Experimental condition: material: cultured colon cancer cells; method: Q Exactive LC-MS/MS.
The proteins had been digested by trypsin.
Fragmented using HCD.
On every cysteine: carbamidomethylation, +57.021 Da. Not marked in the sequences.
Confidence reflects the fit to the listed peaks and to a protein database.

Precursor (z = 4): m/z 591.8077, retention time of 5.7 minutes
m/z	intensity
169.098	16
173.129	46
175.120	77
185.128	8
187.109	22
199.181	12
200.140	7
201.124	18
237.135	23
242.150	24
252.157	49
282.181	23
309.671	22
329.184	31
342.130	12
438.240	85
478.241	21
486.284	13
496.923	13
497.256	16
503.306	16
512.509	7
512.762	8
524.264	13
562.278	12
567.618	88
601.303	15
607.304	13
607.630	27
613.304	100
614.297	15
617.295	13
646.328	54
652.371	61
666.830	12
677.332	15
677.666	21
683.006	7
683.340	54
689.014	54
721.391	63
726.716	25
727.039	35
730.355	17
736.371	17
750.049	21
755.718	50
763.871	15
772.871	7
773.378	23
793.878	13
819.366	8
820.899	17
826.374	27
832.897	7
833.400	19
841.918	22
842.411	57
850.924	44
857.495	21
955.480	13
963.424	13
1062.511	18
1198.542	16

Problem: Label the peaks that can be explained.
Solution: 175.12 [y1], 503.31 [y4], 252.16 [y4++], 309.67 [y5++], 438.24 [y7++], 524.26 [y9++], 617.30 [y11++], 666.83 [y12++], 496.92 [y13+++], 850.92 [y15++], 567.62 [y15+++], 613.30 [y16+++], 646.33 [y17+++], 689.01 [y18+++], 726.72 [y19+++], 755.72 [y20+++], 187.11 [b2], 497.26 [b14+++], 486.28 [y4-NH3], 601.30 [y5-NH3], 730.36 [y6-NH3], 793.88 [y14-NH3++], 841.92 [y15-H2O++], 842.41 [y15-NH3++], 169.10 [b2-H2O], 282.18 [b3-H2O], 736.37 [b14-H2O++], 173.13 [int SL-CO], 201.12 [int SL], 237.14 [int VH], 242.15 [int LQ], 329.18 [int SLQ]

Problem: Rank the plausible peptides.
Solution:
  VSLQVHPDRVGEGDKEDATRR [99%]

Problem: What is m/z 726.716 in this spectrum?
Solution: The ion observed at m/z 726.716 is y19+++. It represents the last 19 residues (LQVHPDRVGEGDKEDATRR), charge 3+.

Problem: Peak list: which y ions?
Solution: y1, y4, y5, y7, y9, y11, y12, y13, y15, y16, y17, y18, y19 and y20.

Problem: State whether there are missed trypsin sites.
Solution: The count is 3, after R9, K15 and R20.

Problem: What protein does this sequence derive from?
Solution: DnaJ homolog subfamily C member 9 (DNAJC9, Q8WXX5), residues 38 to 58.